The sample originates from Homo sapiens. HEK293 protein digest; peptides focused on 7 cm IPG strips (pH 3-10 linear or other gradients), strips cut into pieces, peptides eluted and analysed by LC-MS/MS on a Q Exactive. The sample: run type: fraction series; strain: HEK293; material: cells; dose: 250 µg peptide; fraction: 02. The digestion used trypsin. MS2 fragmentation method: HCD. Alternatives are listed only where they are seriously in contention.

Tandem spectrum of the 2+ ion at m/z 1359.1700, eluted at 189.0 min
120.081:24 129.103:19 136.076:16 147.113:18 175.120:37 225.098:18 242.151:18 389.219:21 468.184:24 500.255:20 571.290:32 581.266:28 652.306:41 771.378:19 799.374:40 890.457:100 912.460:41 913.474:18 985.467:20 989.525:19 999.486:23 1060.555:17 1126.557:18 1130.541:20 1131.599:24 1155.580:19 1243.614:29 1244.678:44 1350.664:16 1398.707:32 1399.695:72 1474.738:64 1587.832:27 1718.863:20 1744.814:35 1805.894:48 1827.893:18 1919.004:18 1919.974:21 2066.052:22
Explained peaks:
mz,ion
175.120,y1 +R
890.457,y8
989.525,y9 +V
1060.555,y10 +A
1131.599,y11 +A
1244.678,y12 +I
1474.738,y14 +N[+0.9840]D
1587.832,y15 +L
1718.863,y16 +M
1805.894,y17 +S
2066.052,y19 +FL
225.098,b2 +HS
468.184,b4 +QD
581.266,b5 +L
652.306,b6 +A
799.374,b7 +F
912.460,b8 +L
999.486,b9 +S
1130.541,b10 +M
1243.614,b11 +L
1827.893,b17
771.378,a7
1350.664,prec-NH3²⁺
242.151,int AAV
120.081,imm F
Best match: HSQDLAFLSMLN[+0.9840]DIAAVPATAMPFR
Chance of being right: 0.99
Alternatives: none
Calculated mass: 2716.3353 Da
Intensity explained: 67%
From protein: Fatty acid synthase (FASN, P49327)
Species: Homo sapiens
Observed mass: 2716.325 Da